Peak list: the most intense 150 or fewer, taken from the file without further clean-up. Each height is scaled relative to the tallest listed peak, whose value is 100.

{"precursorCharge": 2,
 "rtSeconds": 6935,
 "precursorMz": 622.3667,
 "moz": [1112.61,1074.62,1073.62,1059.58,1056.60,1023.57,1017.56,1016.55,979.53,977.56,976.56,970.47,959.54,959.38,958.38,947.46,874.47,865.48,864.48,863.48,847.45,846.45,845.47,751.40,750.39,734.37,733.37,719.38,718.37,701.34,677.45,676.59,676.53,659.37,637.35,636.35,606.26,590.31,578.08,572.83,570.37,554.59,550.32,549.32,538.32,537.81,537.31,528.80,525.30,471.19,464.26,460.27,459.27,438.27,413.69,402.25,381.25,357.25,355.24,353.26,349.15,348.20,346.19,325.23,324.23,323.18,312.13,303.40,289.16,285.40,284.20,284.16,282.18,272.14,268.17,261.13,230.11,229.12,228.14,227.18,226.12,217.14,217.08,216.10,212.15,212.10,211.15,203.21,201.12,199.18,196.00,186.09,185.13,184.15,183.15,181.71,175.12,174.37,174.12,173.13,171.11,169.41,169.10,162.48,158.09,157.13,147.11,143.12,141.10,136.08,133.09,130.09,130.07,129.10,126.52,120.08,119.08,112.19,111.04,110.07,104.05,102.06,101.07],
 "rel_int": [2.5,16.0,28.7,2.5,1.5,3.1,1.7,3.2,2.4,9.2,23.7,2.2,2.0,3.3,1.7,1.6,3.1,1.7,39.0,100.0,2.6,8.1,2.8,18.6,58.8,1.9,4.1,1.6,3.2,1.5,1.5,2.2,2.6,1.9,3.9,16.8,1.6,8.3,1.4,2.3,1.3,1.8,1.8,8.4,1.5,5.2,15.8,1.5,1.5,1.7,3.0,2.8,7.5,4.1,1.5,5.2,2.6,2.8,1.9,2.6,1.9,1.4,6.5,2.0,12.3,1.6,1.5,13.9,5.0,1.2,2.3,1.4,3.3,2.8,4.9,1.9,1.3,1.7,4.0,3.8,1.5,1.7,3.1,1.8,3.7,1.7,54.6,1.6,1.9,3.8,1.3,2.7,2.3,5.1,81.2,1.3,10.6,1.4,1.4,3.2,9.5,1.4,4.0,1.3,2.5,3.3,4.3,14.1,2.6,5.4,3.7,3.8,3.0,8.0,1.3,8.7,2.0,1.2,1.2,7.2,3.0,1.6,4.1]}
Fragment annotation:
175.12 → y1
289.16 → y2
402.25 → y3
549.32 → y4
636.35 → y5
750.39 → y6
863.48 → y7
976.56 → y8
1073.62 → y9
537.31 → y9^2
572.83 → y10^2
171.11 → b2
268.17 → b3
381.25 → b4
158.09 → y1-NH3
272.14 → y2-NH3
733.37 → y6-NH3
845.47 → y7-H2O
846.45 → y7-NH3
959.54 → y8-NH3
528.80 → y9-NH3^2
143.12 → a2
353.26 → a4
141.10 → internal-AP-CO
169.10 → internal-AP
183.15 → internal-PI-CO
199.18 → internal-II-CO
211.15 → internal-PI
227.18 → internal-II
228.14 → internal-IN
282.18 → internal-API
324.23 → internal-PII
348.20 → internal-SFI
349.15 → internal-NSF
438.27 → internal-PIIN
525.30 → internal-PIINS
120.08 → F immonium
184.15 → internal-PI-CO iso1
212.15 → internal-PI iso1
325.23 → internal-PII iso1
537.81 → y9^2 iso1
538.32 → y9^2 iso2
550.32 → y4 iso1
637.35 → y5 iso1
734.37 → y6-NH3 iso1
751.40 → y6 iso1
847.45 → y7-NH3 iso1
864.48 → y7 iso1
865.48 → y7 iso2
977.56 → y8 iso1
1074.62 → y9 iso1
Leading candidate: VAPIINSFINR, confident, 99%
Mods: none; Chemical formula: C57H94N16O15; Calculated mass: 1242.7085 Da; Error: +8.3 ppm; Neutral mass: 1242.719 Da; Residues whose order the peaks leave open: none

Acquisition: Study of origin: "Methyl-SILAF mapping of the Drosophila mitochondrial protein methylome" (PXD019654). Source species: Drosophila melanogaster. Cleaved with trypsin. Fragmented by HCD.